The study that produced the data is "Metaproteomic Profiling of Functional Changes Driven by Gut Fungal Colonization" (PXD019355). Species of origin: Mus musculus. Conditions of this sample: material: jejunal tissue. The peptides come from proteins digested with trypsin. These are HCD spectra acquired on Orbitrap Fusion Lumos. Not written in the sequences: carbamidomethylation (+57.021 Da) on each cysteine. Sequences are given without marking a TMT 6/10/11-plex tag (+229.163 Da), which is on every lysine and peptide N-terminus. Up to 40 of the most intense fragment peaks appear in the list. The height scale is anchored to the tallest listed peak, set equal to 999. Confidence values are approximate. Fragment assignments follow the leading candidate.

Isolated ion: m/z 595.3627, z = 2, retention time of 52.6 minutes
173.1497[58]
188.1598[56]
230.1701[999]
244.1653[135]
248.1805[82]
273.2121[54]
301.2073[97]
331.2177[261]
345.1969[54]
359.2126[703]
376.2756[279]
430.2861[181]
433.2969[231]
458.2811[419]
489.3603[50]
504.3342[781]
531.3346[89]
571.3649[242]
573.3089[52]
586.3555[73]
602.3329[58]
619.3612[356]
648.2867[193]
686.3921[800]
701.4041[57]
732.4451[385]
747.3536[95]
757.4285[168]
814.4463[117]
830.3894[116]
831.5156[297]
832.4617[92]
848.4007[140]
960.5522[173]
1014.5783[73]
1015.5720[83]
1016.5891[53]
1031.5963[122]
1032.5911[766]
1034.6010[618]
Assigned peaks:
ion	m/z
y1	376.2756
y2	433.2969
y3	504.3342
y4	619.3612
y5	732.4451
y6	831.5156
b1	359.2126
b2	458.2811
b3	571.3649
b4	686.3921
b5	757.4285
b6	814.4463
y4-NH3	602.3329
a1	331.2177
a2	430.2861
prec-H2O++	586.3555
tag ion	230.1701
Match: EVLDAGK
Conf.: almost certain
Modifications: only the fixed ones
Molecular formula: C47[13C]8H94N10[15N]2O16
Explained intensity: 66%
Cleavages seen: 6 of 6
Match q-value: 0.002
Observed mass: 1188.711 Da